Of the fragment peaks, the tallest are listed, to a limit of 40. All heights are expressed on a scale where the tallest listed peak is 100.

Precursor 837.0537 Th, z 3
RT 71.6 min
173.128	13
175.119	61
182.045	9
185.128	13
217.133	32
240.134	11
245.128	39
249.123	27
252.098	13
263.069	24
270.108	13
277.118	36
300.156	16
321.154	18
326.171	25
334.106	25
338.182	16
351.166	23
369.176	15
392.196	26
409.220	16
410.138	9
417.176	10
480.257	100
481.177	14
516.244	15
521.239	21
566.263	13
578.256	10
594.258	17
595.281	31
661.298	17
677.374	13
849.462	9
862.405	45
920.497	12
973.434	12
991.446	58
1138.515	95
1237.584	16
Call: IADM(ox)FPFFEGTVFEN(-nh3)GIDAAYR
Probability correct: 70%
Neutral mass: 2508.139 Da
Peak assignments: y1 (175.119), b2 (185.128), int FP-CO (217.133), int FP (245.128), int FE-CO (249.123), int DM(ox) (263.069), int FE (277.118), b3 (300.156), y2-NH3 (321.154), int ADM(ox) (334.106), y2 (338.182), y3-NH3 (392.196), y3 (409.220), int DM(ox)F (410.138), y4 (480.257), int ADM(ox)F (481.177), int PFFE (521.239), a5 (566.263), y5-NH3 (578.256), b5 (594.258), y5 (595.281), y8 (862.405), y9-H2O (973.434), y9 (991.446), y10 (1138.515), y11 (1237.584)

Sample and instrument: Proteins were proteolysed with trypsin. Fragmented using HCD.